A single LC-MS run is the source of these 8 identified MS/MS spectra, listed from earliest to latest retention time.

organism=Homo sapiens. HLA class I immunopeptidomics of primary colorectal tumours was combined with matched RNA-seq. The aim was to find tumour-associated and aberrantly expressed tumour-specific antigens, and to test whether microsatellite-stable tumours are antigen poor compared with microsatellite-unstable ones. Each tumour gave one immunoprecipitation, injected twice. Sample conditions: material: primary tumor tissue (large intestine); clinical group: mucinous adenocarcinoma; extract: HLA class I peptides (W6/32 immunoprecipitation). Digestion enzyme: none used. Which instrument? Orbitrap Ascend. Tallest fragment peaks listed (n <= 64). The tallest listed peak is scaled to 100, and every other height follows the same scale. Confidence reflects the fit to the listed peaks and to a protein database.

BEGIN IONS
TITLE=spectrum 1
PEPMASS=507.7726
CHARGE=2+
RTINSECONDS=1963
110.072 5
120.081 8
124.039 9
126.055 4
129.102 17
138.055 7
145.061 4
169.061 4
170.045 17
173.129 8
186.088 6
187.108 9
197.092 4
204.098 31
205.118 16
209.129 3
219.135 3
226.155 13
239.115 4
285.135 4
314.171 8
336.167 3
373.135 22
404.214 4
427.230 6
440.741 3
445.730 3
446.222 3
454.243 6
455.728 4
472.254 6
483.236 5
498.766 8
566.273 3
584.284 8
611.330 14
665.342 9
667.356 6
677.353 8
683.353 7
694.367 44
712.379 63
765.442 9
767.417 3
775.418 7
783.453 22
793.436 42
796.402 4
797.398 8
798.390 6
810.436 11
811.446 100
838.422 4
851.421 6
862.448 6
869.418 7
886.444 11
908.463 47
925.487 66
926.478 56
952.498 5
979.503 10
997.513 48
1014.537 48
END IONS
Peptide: KPTHFTVNA 99%
Mods: none
Molecular formula: C46H71N13O13
Precursor mass error: +1.2 ppm
Neutral mass: 1013.531 Da
Order not fixed by the main ion series: T3-F5
Annotated peaks: 110.07 -> imm H, 120.08 -> imm F, 186.09 -> y2-18, 204.10 -> y2, 209.13 -> b2-17, 226.16 -> b2, 239.12 -> int(TH), 285.14 -> int(HF), 336.17 -> int(PTH), 404.21 -> y4, 454.24 -> b8-18^2+, 483.24 -> int(PTHF), 498.77 -> precursor-18^2+, 584.28 -> int(PTHFT), 611.33 -> b5, 683.35 -> int(PTHFTV), 694.37 -> b6-18, 712.38 -> b6, 783.45 -> a7, 793.44 -> b7-18, 811.45 -> b7, 869.42 -> y8-17, 886.44 -> y8, 908.46 -> b8-17, 925.49 -> b8, 1014.54 -> precursor

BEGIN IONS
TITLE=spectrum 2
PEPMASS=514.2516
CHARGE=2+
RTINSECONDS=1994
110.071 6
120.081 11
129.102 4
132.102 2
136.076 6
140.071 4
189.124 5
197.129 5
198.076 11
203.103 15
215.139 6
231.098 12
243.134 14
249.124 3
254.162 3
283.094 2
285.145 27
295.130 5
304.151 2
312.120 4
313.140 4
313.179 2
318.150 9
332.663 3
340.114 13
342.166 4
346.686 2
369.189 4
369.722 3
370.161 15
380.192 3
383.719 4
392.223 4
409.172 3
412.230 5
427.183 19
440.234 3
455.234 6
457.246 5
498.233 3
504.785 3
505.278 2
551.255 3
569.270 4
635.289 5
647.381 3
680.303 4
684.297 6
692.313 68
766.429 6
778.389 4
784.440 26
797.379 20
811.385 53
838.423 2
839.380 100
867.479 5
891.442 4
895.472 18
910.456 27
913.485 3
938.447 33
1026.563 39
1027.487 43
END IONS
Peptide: RPDEHGFVA 99%
Mods: none
Molecular formula: C45H66N14O14
Precursor mass error: +0.3 ppm
Neutral mass: 1026.489 Da
Order not fixed by the main ion series: R1-P2
Annotated peaks: 110.07 -> imm H, 120.08 -> imm F, 189.12 -> y2, 254.16 -> b2, 318.15 -> b5^2+, 369.19 -> b3, 498.23 -> b4, 635.29 -> b5, 692.31 -> b6, 811.39 -> a7, 839.38 -> b7, 910.46 -> a8, 938.45 -> b8

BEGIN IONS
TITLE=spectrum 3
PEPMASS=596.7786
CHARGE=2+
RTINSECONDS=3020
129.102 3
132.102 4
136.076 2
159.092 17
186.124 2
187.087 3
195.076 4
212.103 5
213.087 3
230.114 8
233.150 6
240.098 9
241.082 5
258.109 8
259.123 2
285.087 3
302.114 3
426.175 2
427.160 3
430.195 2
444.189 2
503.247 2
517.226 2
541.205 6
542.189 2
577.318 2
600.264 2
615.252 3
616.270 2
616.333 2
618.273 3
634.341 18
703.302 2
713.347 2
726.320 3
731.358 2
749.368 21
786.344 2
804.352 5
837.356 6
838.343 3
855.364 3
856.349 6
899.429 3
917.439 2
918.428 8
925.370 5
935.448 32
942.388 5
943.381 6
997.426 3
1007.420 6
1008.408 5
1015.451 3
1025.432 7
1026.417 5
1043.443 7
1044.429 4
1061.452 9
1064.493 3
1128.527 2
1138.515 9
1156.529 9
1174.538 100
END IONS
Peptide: QEWDGKESTI 99%
Mods: none
Molecular formula: C51H77N13O20
Precursor mass error: +1.6 ppm
Neutral mass: 1191.543 Da
Order not fixed by the main ion series: K6-S8
Annotated peaks: 132.10 -> y1, 159.09 -> imm W, 186.12 -> int(GK), 230.11 -> a2, 233.15 -> y2, 240.10 -> b2-18, 241.08 -> b2-17, 258.11 -> b2, 302.11 -> int(WD), 426.18 -> b3-18, 427.16 -> b3-17, 430.20 -> int(DGKE), 444.19 -> b3, 541.21 -> b4-18, 542.19 -> b4-17, 577.32 -> y5, 616.33 -> y6-18, 634.34 -> y6, 726.32 -> b6-18, 731.36 -> y7-18, 749.37 -> y7, 855.36 -> b7-18, 856.35 -> b7-17, 917.44 -> y8-18, 918.43 -> y8-17, 935.45 -> y8, 942.39 -> b8-18, 943.38 -> b8-17, 1043.44 -> b9-18, 1044.43 -> b9-17, 1061.45 -> b9, 1064.49 -> y9

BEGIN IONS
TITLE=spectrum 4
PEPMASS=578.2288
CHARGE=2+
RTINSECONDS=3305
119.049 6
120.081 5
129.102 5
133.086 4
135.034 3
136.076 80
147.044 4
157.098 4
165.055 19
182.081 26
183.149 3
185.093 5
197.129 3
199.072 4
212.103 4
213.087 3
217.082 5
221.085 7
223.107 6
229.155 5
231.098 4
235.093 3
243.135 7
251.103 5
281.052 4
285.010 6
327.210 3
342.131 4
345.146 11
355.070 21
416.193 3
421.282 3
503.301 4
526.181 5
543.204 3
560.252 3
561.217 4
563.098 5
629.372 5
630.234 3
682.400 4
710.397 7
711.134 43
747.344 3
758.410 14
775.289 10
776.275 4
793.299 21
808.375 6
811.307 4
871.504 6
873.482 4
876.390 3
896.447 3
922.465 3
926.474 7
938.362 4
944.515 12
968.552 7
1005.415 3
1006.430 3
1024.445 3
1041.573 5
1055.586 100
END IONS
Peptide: QTESDYSYY 90%
Mods: none
Molecular formula: C51H66N10O21
Precursor mass error: +2.3 ppm
Neutral mass: 1154.443 Da
Order not fixed by the main ion series: Q1-D5, Y6-S7
Annotated peaks: 136.08 -> imm Y, 182.08 -> y1, 212.10 -> b2-18, 213.09 -> b2-17, 342.13 -> b3-17, 345.15 -> y2, 543.20 -> b5-18, 561.22 -> b5, 793.30 -> b7-18, 811.31 -> b7

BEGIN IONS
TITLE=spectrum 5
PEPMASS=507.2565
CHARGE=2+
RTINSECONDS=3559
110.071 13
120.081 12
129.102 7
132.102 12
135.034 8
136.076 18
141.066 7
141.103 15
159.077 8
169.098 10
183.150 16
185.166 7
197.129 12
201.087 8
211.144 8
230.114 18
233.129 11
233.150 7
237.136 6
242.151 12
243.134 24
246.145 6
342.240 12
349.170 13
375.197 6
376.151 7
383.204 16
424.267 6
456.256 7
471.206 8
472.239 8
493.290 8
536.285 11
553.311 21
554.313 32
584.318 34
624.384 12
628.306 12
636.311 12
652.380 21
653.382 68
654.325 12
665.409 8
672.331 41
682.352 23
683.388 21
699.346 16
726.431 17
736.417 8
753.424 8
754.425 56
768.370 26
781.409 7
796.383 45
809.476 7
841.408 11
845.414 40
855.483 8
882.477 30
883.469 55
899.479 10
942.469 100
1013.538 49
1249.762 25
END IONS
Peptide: APYDAIHVGA 99%
Mods: none
Molecular formula: C46H68N12O14
Precursor mass error: +0.6 ppm
Neutral mass: 1012.498 Da
Order not fixed by the main ion series: D4-I6, V8-A10
Annotated peaks: 110.07 -> imm H, 136.08 -> imm Y, 141.10 -> a2, 169.10 -> b2, 246.15 -> y3, 376.15 -> int(PYD), 383.20 -> y4, 682.35 -> y7, 768.37 -> b7, 845.41 -> y8, 942.47 -> y9

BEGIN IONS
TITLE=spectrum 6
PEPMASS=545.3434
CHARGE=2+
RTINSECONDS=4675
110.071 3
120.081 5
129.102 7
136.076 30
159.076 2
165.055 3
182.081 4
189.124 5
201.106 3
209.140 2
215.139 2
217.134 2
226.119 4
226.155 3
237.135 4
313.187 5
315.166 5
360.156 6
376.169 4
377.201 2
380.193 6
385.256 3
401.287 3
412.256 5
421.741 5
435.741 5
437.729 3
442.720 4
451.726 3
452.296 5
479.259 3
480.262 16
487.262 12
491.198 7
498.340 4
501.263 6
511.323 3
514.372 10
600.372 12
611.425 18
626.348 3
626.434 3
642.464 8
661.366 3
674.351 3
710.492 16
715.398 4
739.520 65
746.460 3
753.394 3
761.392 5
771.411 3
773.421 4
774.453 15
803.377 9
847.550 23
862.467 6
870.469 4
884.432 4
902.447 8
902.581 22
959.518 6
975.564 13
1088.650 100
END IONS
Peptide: IEHVIIPRI 90%
Mods: none
Molecular formula: C51H88N14O12
Precursor mass error: +1.5 ppm
Neutral mass: 1088.672 Da
Order not fixed by the main ion series: I1-E2, P7-I9
Annotated peaks: 110.07 -> imm H, 215.14 -> a2, 380.19 -> b3, 385.26 -> y3, 479.26 -> b4, 498.34 -> y4, 611.43 -> y5, 710.49 -> y6, 847.55 -> y7
Looks chimeric with: MPFDPSKVVA (2+, m/z 545.78): 189.12 -> y2, 376.17 -> b3, 491.20 -> b4, 600.37 -> y6, 715.40 -> y7, 803.38 -> b7, 862.47 -> y8, 902.45 -> b8, 959.52 -> y9

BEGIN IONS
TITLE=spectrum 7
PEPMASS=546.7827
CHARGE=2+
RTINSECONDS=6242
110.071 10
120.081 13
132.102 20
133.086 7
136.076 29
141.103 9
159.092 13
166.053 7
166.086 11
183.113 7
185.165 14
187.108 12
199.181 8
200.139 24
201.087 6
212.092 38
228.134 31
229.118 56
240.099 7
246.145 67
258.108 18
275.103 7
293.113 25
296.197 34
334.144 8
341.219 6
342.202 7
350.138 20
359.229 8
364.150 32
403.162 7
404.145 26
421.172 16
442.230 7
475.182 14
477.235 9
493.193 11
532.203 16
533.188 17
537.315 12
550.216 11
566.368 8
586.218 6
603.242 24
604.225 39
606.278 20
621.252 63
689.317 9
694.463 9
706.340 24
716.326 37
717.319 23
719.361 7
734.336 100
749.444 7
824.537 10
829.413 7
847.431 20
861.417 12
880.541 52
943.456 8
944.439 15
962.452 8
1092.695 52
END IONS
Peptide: QEYEALLNI 99%
Mods: none
Molecular formula: C49H77N11O17
Precursor mass error: +0.9 ppm
Neutral mass: 1091.551 Da
Order not fixed by the main ion series: Q1-E2
Annotated peaks: 132.10 -> y1, 136.08 -> imm Y, 201.09 -> int(EA), 228.13 -> y2-18, 229.12 -> y2-17, 240.10 -> b2-18, 246.15 -> y2, 258.11 -> b2, 275.10 -> int(EY-18), 293.11 -> int(EY), 341.22 -> y3-18, 342.20 -> y3-17, 359.23 -> y3, 364.15 -> int(YEA), 403.16 -> b3-18, 404.15 -> b3-17, 421.17 -> b3, 477.24 -> int(YEAL), 493.19 -> int(EYEA), 532.20 -> b4-18, 533.19 -> b4-17, 550.22 -> b4, 603.24 -> b5-18, 604.23 -> b5-17, 621.25 -> b5, 706.34 -> a6, 716.33 -> b6-18, 734.34 -> b6, 829.41 -> b7-18, 943.46 -> b8-18, 944.44 -> b8-17

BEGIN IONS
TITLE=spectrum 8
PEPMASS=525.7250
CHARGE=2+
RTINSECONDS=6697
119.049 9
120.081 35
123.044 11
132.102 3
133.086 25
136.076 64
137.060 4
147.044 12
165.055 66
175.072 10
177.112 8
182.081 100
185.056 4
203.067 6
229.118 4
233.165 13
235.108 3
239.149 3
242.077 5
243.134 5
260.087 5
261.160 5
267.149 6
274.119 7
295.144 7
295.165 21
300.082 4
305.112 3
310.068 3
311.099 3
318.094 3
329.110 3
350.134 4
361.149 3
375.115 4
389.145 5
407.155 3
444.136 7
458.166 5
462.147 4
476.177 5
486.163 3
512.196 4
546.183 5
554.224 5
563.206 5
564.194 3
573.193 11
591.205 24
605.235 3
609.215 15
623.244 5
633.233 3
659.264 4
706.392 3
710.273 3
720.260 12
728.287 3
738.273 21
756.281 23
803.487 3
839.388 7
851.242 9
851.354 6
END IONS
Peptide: DSDGSFFLY 99%
Mods: none
Molecular formula: C49H63N9O17
Precursor mass error: +1.2 ppm
Neutral mass: 1049.435 Da
Order not fixed by the main ion series: D1-S2
Annotated peaks: 120.08 -> imm F, 136.08 -> imm Y, 175.07 -> a2, 182.08 -> y1, 185.06 -> b2-18, 203.07 -> b2, 233.17 -> int(FL-28), 235.11 -> int(SF), 242.08 -> int(SDG-18), 260.09 -> int(SDG), 261.16 -> int(FL), 267.15 -> int(FF-28), 295.14 -> int(FF), 295.17 -> y2, 300.08 -> b3-18, 318.09 -> b3, 375.12 -> b4, 407.16 -> int(DGSF), 444.14 -> b5-18, 462.15 -> b5, 591.21 -> b6-18, 609.22 -> b6, 728.29 -> a7, 738.27 -> b7-18, 756.28 -> b7, 851.35 -> b8-18